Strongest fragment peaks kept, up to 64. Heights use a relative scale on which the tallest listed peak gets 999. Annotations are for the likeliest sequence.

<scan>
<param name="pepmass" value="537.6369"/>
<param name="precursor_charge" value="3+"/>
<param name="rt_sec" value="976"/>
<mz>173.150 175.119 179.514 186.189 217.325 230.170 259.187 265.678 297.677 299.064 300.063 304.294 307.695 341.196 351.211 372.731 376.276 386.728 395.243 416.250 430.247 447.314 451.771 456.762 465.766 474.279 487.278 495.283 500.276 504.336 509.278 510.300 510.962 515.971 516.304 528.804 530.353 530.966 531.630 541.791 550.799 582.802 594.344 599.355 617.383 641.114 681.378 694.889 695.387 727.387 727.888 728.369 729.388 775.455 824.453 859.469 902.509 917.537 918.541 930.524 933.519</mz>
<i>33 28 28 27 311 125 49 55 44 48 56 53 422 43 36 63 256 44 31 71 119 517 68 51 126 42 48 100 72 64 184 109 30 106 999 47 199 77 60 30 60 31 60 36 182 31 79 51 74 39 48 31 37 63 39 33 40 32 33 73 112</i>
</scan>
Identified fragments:
  230.170 cleaved tag
  265.678 y3-CH4SO++
  297.677 y3++
  307.695 b3++
  341.196 y4++
  351.211 b4++
  376.276 y1
  386.728 b5++
  430.247 b6++
  447.314 y2
  456.762 b7-H2O++
  465.766 b7++
  500.276 b8-H2O++
  509.278 b8++
  516.304 precursor-CH4SO+++
  530.353 y3-CH4SO
  531.630 precursor-H2O+++
  582.802 b9++
  594.344 y3
  617.383 y4-CH4SO
  681.378 y4
  775.455 y6-CH4SO
  859.469 b6
  930.524 b7
  933.519 y8-CH4SO
Peptide call: [+229.1629]-RLDSASASM[+15.9949]AK[+229.1629] (99%)
Mods: a TMT 6/10/11-plex tag on the N-terminus, oxidation on M9 and a TMT 6/10/11-plex tag on K11; Molecular formula: C61[13C]8H121N17[15N]2O22S; Calculated mass: 1609.8863 Da; Precursor error: +1.6 ppm; Source protein: Long-chain specific acyl-CoA dehydrogenase, mitochondrial (Acadl, P15650); Precursor neutral mass: 1609.889 Da; Residues the ladder does not order: R1-D3

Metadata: Sample organism: Rattus norvegicus. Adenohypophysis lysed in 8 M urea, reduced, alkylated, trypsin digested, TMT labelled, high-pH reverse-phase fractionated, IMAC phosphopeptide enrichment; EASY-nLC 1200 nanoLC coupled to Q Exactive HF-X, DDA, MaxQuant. Sample details: material: adenohypophysis; multiplexed conditions: negative control and GnRH (gonadorelin) treated. The proteins underwent trypsin digestion. The peptide ions were fragmented by HCD.